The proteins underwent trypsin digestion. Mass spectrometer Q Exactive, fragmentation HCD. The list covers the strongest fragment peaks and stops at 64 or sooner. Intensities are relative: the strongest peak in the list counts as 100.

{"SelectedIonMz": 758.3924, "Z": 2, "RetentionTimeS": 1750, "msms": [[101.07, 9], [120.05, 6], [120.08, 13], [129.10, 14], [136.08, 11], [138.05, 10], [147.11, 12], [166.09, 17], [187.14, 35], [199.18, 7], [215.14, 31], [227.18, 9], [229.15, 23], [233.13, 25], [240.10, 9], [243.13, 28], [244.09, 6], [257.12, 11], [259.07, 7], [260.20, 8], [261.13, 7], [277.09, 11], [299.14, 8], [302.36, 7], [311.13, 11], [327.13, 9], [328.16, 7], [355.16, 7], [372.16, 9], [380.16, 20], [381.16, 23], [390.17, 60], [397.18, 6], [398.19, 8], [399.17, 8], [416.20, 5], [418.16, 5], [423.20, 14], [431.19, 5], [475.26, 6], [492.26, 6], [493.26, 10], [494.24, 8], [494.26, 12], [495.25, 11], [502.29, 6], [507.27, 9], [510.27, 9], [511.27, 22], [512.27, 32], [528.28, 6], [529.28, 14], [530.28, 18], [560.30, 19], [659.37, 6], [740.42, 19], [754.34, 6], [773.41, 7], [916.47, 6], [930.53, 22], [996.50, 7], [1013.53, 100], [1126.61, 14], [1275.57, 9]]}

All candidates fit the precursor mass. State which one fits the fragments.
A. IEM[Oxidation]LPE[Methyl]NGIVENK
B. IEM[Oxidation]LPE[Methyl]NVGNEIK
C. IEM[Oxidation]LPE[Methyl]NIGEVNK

B
b and y ion matches: 9 for A, 11 for B and 9 for C.

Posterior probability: 90%
Annotated peaks: {"129.10": "y(1)-H2O", "147.11": "y(1)", "215.14": "a(2)", "243.13": "b(2)", "260.20": "y(2)", "355.16": "PE[Methyl]N internal", "372.16": "b(3)-H2O", "390.17": "b(3)", "507.27": "y(9) 2+", "560.30": "y(5)", "659.37": "y(6)", "773.41": "y(7)", "916.47": "y(8)", "996.50": "y(9)-NH3", "1013.53": "y(9)", "1126.61": "y(10)"}